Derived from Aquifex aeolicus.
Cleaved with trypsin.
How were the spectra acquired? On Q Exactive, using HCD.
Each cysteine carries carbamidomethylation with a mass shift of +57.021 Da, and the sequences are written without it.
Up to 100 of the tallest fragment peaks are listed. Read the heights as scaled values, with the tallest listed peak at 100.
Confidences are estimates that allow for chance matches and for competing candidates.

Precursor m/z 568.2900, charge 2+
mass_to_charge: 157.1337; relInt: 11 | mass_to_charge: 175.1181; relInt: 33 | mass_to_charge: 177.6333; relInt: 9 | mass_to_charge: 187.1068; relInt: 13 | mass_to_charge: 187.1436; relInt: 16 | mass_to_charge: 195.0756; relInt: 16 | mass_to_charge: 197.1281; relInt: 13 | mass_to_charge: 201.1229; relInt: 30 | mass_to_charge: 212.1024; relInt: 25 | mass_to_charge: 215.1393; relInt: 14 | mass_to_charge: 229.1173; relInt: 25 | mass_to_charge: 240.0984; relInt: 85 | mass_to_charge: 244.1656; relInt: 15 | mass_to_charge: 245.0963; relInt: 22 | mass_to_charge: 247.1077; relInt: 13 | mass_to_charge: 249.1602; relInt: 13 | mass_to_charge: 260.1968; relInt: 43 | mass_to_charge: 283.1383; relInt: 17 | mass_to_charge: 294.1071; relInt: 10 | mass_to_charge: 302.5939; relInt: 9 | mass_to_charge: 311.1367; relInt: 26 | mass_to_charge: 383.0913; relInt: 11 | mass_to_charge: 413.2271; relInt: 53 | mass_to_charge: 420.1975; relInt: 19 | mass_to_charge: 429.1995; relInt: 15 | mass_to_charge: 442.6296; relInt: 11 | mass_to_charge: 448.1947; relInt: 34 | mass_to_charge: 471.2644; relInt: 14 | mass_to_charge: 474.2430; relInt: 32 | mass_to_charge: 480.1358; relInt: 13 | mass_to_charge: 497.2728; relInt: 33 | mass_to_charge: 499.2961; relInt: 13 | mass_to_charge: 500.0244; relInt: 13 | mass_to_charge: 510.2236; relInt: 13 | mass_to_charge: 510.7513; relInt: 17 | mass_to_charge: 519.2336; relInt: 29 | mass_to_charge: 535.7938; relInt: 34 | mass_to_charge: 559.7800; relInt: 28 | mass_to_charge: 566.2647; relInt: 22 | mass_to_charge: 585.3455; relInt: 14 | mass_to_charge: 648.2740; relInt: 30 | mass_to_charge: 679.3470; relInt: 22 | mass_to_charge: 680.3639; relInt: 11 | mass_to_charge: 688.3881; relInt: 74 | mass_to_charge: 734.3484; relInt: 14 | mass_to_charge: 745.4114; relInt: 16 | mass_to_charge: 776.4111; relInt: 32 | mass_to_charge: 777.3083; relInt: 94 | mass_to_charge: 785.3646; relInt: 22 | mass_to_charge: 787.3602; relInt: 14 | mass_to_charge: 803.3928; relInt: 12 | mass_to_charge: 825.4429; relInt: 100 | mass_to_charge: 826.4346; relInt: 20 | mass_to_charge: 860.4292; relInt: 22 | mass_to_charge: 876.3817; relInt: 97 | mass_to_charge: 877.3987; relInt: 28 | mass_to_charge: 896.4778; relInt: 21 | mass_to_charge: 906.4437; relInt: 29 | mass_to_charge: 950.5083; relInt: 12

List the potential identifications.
{"(+27.99)-NPAHAEEVIK": "85%"}

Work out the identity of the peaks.
m/z 260.1968: y2 +IK
m/z 688.3881: y6
m/z 825.4429: y7 +H
m/z 413.2271: y7^2+
m/z 896.4778: y8 +A
m/z 497.2728: y9^2+ +P
m/z 240.0984: b2 +(+27.99)-NP
m/z 311.1367: b3 +A
m/z 448.1947: b4 +H
m/z 519.2336: b5 +A
m/z 648.2740: b6 +E
m/z 876.3817: b8 +EV
m/z 294.1071: b3-NH3
m/z 212.1024: a2
m/z 283.1383: a3
m/z 420.1975: a4
m/z 559.7800: prec-NH3^2+
m/z 201.1229: int EV-CO
m/z 229.1173: int EV
m/z 429.1995: int AEEV

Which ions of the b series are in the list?
b2, b3, b4, b5, b6 and b8.

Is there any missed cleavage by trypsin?
No missed sites.

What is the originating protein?
CoA-binding domain-containing protein (aq_1869, O67717), residues 84 to 93.